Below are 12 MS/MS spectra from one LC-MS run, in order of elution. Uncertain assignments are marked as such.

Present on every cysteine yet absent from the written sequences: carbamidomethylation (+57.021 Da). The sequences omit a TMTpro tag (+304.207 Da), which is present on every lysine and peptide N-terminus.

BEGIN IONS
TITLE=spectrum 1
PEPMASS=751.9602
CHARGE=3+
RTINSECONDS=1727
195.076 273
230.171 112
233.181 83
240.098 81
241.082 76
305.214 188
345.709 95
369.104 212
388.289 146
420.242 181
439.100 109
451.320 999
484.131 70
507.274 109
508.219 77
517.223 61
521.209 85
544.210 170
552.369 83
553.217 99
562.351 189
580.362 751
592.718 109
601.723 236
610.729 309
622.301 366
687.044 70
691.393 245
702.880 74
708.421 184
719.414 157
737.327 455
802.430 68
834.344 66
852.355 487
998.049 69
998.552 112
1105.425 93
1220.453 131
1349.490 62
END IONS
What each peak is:
305.214	cleaved tag
345.709	y3-H2O++
420.242	b1
451.320	y1
507.274	b2
562.351	y2-H2O
580.362	y2
622.301	b3
691.393	y3-NH3
708.421	y3
737.327	b4
834.344	b5-H2O
852.355	b5
Likeliest peptide: DSDDDS[Phospho]S[Phospho]DDEQEK with an M+1 precursor
P(correct): 99%

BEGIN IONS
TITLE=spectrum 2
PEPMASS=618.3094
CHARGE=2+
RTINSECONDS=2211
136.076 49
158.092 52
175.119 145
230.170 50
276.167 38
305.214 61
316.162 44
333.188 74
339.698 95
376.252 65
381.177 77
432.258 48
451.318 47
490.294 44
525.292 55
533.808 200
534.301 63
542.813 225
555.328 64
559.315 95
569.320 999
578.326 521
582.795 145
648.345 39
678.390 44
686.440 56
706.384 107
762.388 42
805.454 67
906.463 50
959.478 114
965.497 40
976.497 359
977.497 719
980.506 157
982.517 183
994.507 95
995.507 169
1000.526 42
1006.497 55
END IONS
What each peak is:
158.092	y1-NH3
175.119	y1
276.167	y2
305.214	cleaved tag
316.162	y3-NH3
333.188	y3
376.252	b1
432.258	y4
490.294	b2
559.315	b3-H3PO4
569.320	precursor-H3PO4++
648.345	y6-H3PO4
706.384	b4-H3PO4
762.388	y7-H3PO4
805.454	b5-H3PO4
Likeliest peptide: ANS[Phospho]FVGTR
P(correct): 99%

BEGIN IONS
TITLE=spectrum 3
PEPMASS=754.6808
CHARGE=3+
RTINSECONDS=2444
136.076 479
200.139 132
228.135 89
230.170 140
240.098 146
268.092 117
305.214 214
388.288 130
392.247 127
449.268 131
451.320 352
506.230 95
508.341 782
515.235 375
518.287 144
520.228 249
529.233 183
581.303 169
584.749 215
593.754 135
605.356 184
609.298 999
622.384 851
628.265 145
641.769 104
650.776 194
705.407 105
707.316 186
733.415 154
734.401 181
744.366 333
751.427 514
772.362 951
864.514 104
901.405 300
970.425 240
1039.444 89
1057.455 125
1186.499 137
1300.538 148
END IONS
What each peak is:
136.076	Imm-Y
200.139	int. NL-CO
228.135	int. NL
305.214	cleaved tag
392.247	b1
449.268	b2
451.320	y1
508.341	y2
581.303	a3
605.356	y3-NH3
609.298	b3
622.384	y3
733.415	y4-H2O
734.401	y4-NH3
744.366	a4
751.427	y4
772.362	b4
864.514	y5
901.405	b5
970.425	b6-H3PO4
1057.455	b7-H3PO4
1186.499	b8-H3PO4
1300.538	b9-H3PO4
Likeliest peptide: SGCYES[Phospho]SENLENGK
P(correct): 70%
Next best: SGCYESS[Phospho]ENLENGK [30%]
The doubt is over which residue is modified.

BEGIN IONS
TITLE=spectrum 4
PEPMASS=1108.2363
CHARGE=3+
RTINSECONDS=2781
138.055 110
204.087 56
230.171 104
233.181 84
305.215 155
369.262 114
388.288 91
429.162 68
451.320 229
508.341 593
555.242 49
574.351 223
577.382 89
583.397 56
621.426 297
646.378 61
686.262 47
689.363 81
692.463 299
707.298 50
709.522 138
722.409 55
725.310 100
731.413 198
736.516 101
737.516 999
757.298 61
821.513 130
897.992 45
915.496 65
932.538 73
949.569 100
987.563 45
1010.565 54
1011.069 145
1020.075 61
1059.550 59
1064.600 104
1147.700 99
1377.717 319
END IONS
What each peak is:
305.215	cleaved tag
369.262	b1++
429.162	int. PSED
451.320	y1
508.341	y2
555.242	int. PPTDGS
574.351	b5++
621.426	y3
646.378	b7++
686.262	int. PSEDQE
689.363	y10++
692.463	y4
709.522	a1
731.413	b9-H3PO4++
737.516	b1
821.513	y5
932.538	y6-NH3
949.569	y6
1064.600	y7
1147.700	b5
1377.717	y10
Likeliest peptide: KPPTDGSTS[Phospho]PTSTPSEDQEALGK
P(correct): 85%
Next best: KPPTDGST[Phospho]SPTSTPSEDQEALGK [5%]
The doubt is over which residue is modified.

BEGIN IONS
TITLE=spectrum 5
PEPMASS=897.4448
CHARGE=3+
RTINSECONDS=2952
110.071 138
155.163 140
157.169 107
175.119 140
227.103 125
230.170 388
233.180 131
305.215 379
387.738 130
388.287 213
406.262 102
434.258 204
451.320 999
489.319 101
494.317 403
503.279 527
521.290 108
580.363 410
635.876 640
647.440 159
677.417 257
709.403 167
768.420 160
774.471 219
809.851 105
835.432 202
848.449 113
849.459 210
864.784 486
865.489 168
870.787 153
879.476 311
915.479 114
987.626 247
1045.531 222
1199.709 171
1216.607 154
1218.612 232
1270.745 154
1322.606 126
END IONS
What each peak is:
305.215	cleaved tag
406.262	a1
434.258	b1
451.320	y1
494.317	y6++
503.279	b2-H3PO4
635.876	y9++
647.440	y3
864.784	precursor-H3PO4+++
915.479	y14++
987.626	y6
1045.531	y16++
1199.709	y8
1270.745	y9
1322.606	b9-H3PO4
Likeliest peptide: ES[Phospho]PYGNLCDAPDSPRPVK
P(correct): 85%
Next best: something else [15%]

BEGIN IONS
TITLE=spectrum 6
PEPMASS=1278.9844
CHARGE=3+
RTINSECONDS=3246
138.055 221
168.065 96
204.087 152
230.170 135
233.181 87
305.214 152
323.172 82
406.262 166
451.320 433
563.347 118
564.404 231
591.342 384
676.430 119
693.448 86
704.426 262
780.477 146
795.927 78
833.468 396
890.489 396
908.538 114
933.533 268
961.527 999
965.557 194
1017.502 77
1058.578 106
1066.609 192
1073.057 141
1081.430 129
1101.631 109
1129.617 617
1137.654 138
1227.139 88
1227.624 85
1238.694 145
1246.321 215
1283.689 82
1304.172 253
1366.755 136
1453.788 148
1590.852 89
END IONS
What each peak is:
305.214	cleaved tag
323.172	int. PAPG
406.262	b1
451.320	y1
563.347	a3
564.404	y2
591.342	b3
676.430	a4
693.448	y3
704.426	b4
780.477	y4
795.927	y14++
833.468	b5
890.489	b6
908.538	y6
933.533	a7
961.527	b7
965.557	y7
1058.578	b8
1066.609	y8
1073.057	y19++
1129.617	b9
1137.654	y9
1227.139	y23-H3PO4++
1238.694	y10
1283.689	b11
1304.172	y25-H3PO4++
1366.755	y12
1453.788	y13
1590.852	y14
Likeliest peptide: TGQLEGAPAPGPAAS[Phospho]PQTLDHSGATATGGASELK with an M+1 precursor
P(correct): 98%

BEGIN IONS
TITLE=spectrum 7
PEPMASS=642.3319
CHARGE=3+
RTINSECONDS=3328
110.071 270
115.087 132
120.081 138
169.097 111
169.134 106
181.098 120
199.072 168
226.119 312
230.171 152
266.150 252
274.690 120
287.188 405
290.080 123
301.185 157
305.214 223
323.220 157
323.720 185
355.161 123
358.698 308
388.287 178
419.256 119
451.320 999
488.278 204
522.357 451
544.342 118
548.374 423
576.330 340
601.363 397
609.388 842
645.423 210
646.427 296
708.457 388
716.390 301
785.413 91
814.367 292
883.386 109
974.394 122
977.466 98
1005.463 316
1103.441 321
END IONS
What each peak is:
290.080	int. CE
305.214	cleaved tag
419.256	b1
451.320	y1
488.278	b2-H3PO4
522.357	y2
601.363	b3-H3PO4
609.388	y3
708.457	y4
716.390	b4-H3PO4
814.367	b4
974.394	b5
1005.463	b6-H3PO4
1103.441	b6
Likeliest peptide: NS[Phospho]LDCEIVSAK with an M+1 precursor
P(correct): 99%

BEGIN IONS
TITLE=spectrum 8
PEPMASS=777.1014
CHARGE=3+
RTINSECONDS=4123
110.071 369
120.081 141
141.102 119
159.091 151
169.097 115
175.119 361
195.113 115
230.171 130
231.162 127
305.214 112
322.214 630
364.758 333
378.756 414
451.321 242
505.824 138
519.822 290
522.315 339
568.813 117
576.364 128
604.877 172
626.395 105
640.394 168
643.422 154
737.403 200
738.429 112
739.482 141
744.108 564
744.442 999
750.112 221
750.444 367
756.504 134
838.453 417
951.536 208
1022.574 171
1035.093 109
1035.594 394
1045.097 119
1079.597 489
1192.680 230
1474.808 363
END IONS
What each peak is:
110.071	Imm-H
175.119	y1
231.162	b1++
305.214	cleaved tag
322.214	b3-H3PO4++
378.756	b4-H3PO4++
519.822	b7-H3PO4++
522.315	y4
568.813	b7++
576.364	b8-H3PO4++
604.877	b9-H3PO4++
640.394	b10-H3PO4++
643.422	b3-H3PO4
737.403	y6
744.108	precursor-H3PO4+++
744.442	precursor-H3PO4+++ M+1
756.504	b4-H3PO4
838.453	y7
951.536	b5
1022.574	y9
1079.597	y10
1192.680	y11
1474.808	y14
Likeliest peptide: RLS[Phospho]LPGQLGALTSQPLHR with an M+1 precursor
P(correct): 99%

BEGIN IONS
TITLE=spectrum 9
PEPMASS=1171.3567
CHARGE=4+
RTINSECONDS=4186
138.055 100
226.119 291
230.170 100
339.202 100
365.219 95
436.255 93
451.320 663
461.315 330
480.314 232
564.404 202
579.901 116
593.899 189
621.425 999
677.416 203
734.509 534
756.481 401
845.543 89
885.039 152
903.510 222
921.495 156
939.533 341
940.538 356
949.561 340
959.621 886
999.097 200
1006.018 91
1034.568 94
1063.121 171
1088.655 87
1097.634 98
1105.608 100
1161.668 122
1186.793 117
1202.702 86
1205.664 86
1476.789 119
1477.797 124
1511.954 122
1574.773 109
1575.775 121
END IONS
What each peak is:
226.119	int. PQ
339.202	int. PQL
451.320	y1
461.315	b1
480.314	y6++
564.404	y2
593.899	b5++
621.425	y3
734.509	y4
756.481	b8++
845.543	y5-NH3
885.039	b10++
949.561	b11++
959.621	y6
999.097	b12++
1063.121	b13++
1088.655	y7
1097.634	b14-H3PO4++
1161.668	b15-H3PO4++
1186.793	b5
1202.702	y8
1511.954	b8
Likeliest peptide: RKPPVPLDWAEVQS[Phospho]QGEETNASDQQNEPQLGLK with an M+1 precursor
P(correct): 65%
Next best: RKPPVPLDWAEVQS[Phospho]QGEETN[Deamidated]ASDQQNEPQLGLK [15%]; RKPPVPLDWAEVQSQGEETNAS[Phospho]DQQNEPQLGLK with an M+1 precursor [5%]; something else [15%]

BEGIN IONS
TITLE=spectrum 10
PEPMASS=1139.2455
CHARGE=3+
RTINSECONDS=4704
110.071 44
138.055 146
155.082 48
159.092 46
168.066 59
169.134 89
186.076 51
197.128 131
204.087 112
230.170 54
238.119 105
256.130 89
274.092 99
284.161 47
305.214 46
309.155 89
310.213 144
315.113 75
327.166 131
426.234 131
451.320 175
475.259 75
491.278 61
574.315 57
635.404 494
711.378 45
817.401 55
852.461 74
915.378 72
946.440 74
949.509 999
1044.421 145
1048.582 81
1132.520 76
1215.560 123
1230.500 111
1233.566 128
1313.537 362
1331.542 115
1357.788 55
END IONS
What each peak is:
155.082	int. PG
159.092	Imm-W
169.134	int. PV-CO
197.128	int. PV
238.119	int. TPG-H2O
256.130	int. TPG
284.161	int. SPV
305.214	cleaved tag
310.213	int. PVL
315.113	int. PGC
327.166	int. PGTA
426.234	int. PGTAV
451.320	y1
475.259	y6++
491.278	b2
574.315	b3-H3PO4
635.404	y3
817.401	b5-H3PO4
852.461	y5
915.378	b5
946.440	b6-H3PO4
949.509	y6
1044.421	b6
1048.582	y7
1132.520	b7-H3PO4
1230.500	b7
1233.566	b8-H3PO4
1313.537	b8-H2O
1331.542	b8
1357.788	y10
Likeliest peptide: ADT[Phospho]QDEWTPGTAVLTSPVLVPGCPSK with an M+1 precursor
P(correct): 90%

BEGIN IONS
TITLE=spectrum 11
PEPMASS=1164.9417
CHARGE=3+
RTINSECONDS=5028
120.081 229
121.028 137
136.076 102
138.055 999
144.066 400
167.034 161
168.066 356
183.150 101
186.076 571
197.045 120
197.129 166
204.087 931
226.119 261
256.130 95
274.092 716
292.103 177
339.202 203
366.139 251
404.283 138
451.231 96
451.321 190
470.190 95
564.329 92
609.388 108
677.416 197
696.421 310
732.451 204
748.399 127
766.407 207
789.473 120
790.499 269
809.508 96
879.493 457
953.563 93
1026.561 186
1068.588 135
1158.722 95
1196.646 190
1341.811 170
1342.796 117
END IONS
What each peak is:
120.081	Imm-F
136.076	Imm-Y
339.202	int. QPL
451.321	y1
564.329	b3
609.388	y3
677.416	b4
696.421	y4
790.499	b5
809.508	y5
953.563	b6
1068.588	b7
1196.646	b8
Likeliest peptide: SATLLYDQPLQVFTGSSSSS[Phospho]DLISGTK with an M+2 precursor
P(correct): 20%
Next best: SATLLYDQPLQVFTGSSSS[Phospho]SDLISGTK with an M+2 precursor [15%]; SATLLYDQPLQVFTGSSS[Phospho]SSDLISGTK with an M+2 precursor [15%]; SATLLYDQPLQVFTGSS[Phospho]SSSDLISGTK with an M+2 precursor [15%]; something else [35%]
The doubt is over which residue is modified.

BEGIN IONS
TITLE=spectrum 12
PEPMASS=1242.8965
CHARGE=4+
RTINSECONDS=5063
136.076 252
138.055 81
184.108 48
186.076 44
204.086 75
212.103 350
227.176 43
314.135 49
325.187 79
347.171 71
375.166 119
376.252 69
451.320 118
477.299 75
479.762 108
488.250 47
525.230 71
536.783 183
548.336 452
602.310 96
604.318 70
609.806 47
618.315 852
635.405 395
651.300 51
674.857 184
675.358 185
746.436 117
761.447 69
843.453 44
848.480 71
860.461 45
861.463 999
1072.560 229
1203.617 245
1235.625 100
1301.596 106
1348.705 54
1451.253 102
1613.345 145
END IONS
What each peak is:
136.076	Imm-Y
184.108	int. PN-CO
212.103	int. PN
227.176	int. II
314.135	int. PTD
325.187	int. PLN
375.166	int. PNY
376.252	b1
451.320	y1
477.299	b2
488.250	int. PNYI
525.230	int. PTDPN
548.336	b3
602.310	y9-H3PO4++
635.405	y3
651.300	y9++
746.436	b5
761.447	y5-H3PO4
843.453	b6-H2O
848.480	y6-H3PO4
861.463	b6
1072.560	b8
1203.617	y9-H3PO4
1235.625	b9
1301.596	y9
1348.705	b10
Likeliest peptide: ATAPTDPNYIILAPLNPGSQLLRPVYQEDTIPEESGS[Phospho]PSK with an M+1 precursor
P(correct): 75%
Next best: ATAPTDPNYIILAPLN[Deamidated]PGSQLLRPVYQEDTIPEESGS[Phospho]PSK [5%]; something else [20%]
A deamidated peptide is hard to tell from a heavier isotope of the unmodified one.

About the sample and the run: The sample was taken from Homo sapiens. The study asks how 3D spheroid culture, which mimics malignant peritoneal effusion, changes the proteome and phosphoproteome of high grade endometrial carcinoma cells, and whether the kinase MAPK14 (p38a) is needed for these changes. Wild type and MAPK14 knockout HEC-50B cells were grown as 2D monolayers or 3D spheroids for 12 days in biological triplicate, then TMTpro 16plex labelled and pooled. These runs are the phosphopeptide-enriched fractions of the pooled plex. Sample details: strain: HEC-50B; material: cells; time: 12 days culture; extract: phosphopeptides (Fe-NTA enrichment); mixed conditions: wild type and MAPK14 knockout, 2D monolayer and 3D spheroid; fraction: 1. Digested with trypsin. The spectra come from Orbitrap Exploris 480, and fragmentation was by HCD.